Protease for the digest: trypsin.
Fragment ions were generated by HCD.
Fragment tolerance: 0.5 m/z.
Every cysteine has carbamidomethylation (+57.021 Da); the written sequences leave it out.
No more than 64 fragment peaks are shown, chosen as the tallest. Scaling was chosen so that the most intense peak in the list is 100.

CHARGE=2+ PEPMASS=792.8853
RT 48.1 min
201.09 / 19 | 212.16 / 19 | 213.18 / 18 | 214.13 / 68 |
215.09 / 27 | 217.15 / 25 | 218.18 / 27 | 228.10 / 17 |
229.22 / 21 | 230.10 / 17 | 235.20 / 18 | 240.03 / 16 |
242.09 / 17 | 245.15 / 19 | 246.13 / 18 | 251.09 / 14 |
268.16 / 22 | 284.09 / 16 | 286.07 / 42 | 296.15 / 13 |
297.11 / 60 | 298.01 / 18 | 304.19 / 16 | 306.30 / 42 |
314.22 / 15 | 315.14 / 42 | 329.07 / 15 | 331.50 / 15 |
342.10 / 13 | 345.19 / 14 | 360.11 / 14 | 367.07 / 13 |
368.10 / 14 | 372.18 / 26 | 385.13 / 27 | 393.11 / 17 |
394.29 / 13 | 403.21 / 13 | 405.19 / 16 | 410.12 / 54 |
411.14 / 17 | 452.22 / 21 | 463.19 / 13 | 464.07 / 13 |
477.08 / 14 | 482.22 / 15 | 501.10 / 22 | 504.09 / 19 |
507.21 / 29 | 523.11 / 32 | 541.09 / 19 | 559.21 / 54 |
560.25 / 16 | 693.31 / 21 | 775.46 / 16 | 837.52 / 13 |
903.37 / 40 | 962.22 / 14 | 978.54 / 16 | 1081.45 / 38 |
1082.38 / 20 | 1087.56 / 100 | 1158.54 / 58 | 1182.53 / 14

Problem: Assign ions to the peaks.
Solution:
ion	m/z
y2-NH3	201.09
y2	218.18
b3-H2O	286.07
b3	304.19
y3-NH3	314.22
b4-H2O	385.13
b4	403.21
b5	504.09
y5	559.21
y5 iso1	560.25
y7	837.52
y9	1081.45
y9 iso1	1082.38
y10	1182.53

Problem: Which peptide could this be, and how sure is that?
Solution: DSTVTPFYDPMIAK [0.99]

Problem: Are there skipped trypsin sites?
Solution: None present.

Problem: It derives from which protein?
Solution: Biotin carboxylase 2 (accC2, O34544), residues 374 to 387.

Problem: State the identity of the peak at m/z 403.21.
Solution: m/z 403.21 is assigned as b4, that is, the first 4 residues (DSTV), charge 1+.

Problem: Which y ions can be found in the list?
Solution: y2, y5, y7, y9 and y10.